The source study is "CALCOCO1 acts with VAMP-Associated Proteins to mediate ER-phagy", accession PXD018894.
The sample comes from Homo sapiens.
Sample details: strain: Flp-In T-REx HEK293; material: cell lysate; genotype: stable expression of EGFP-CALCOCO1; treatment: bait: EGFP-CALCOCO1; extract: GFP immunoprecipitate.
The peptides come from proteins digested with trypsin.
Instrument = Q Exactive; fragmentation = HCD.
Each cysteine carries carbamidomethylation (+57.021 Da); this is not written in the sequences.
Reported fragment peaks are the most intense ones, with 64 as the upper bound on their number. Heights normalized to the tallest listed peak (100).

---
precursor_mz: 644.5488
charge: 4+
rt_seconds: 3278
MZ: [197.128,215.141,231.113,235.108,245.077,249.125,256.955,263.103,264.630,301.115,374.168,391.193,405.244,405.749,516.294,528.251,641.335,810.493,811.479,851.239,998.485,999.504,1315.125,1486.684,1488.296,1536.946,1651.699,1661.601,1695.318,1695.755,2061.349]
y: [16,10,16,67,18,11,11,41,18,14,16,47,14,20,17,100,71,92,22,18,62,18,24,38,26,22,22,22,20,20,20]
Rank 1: NGEFELM[Oxidation]HVDEFIDELLHSER, probable, 90%
Chemical formula: C112H167N29O39S
Calculated mass: 2574.1697 Da
Share of listed intensity explained: 35%
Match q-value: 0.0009
Source protein: Pre-mRNA-splicing factor 38A (PRPF38A, Q8NAV1)
Protein's organism: Homo sapiens
Residues whose order the peaks leave open: N1-E3, F4-I13, D14-L16, S19-R21
Assignments: y4²⁺ at 264.63, b3 at 301.12, y3-NH3 at 374.17, y3 at 391.19, y4 at 528.25, y5 at 641.34, y8 at 998.49